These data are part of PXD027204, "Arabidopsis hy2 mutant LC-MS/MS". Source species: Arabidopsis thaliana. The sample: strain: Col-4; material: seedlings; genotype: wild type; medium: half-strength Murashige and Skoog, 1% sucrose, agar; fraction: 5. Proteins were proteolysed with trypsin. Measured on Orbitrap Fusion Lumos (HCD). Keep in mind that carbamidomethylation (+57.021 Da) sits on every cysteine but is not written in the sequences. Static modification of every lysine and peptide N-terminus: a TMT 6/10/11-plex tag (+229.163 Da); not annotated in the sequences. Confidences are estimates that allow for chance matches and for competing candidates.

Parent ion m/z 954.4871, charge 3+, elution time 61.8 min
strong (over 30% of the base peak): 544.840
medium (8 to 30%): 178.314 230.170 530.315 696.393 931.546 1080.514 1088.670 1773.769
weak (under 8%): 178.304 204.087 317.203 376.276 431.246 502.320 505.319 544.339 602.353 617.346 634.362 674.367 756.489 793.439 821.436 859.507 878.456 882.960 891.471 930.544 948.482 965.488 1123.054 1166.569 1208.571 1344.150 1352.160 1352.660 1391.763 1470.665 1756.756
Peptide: SNVSGFGSDQFDTSDPKEEK
Assignment confidence: high
Chemical formula: C115[13C]12H196N27[15N]3O44; Calculated monoisotopic mass: 2860.4335 Da; Mass error: +2.1 ppm; Share of listed intensity explained: 82%; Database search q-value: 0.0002; Precursor neutral mass: 2860.439 Da; Residues the ladder does not order: F11-D12, T13-S14, P16-K17
Matched peaks: 230.170 intact tag; 317.203 b1; 376.276 y1; 431.246 b2; 502.320 a3; 505.319 y2; 530.315 b3; 544.840 y5++; 602.353 y6++; 617.346 b4; 634.362 y3; 674.367 b5; 696.393 y8++; 793.439 a6; 821.436 b6; 878.456 b7; 882.960 y11-NH3++; 891.471 y11++; 948.482 parent-H2O+++; 965.488 b8; 1080.514 b9; 1088.670 y5; 1123.054 y16++; 1166.569 y17++; 1208.571 b10; 1470.665 b12; 1756.756 b15-NH3; 1773.769 b15